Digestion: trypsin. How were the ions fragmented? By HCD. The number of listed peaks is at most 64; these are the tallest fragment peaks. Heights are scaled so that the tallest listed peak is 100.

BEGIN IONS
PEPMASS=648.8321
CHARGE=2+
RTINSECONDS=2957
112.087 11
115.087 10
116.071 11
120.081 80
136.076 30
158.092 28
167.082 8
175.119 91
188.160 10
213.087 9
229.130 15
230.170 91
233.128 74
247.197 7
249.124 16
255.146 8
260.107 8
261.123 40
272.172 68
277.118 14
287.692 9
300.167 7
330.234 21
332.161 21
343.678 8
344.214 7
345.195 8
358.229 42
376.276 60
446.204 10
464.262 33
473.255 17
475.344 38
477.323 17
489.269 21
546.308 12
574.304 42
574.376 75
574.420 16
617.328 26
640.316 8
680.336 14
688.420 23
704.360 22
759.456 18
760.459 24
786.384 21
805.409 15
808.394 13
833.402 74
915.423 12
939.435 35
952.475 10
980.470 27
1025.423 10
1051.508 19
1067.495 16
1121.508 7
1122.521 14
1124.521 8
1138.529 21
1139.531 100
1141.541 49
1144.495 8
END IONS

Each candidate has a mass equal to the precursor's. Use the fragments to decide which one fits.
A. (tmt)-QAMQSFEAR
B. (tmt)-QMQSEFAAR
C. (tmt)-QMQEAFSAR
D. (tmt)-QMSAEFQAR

B: (tmt)-QMQSEFAAR.

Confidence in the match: 99%
Peak annotations: y1 (175.119), y4 (464.262), y6 (680.336), y7 (808.394), y8 (939.435), b1 (358.229), b2 (489.269), b3 (617.328), b4 (704.360), b5 (833.402), b6 (980.470), b7 (1051.508), y1-NH3 (158.092), y2-NH3 (229.130), y3-NH3 (300.167), y6-NH3++ (332.161), a1 (330.234), a5 (805.409), a6 (952.475), precursor-NH3++ (640.316), imm R-NH3 (112.087), imm F (120.081), whole tag (230.170)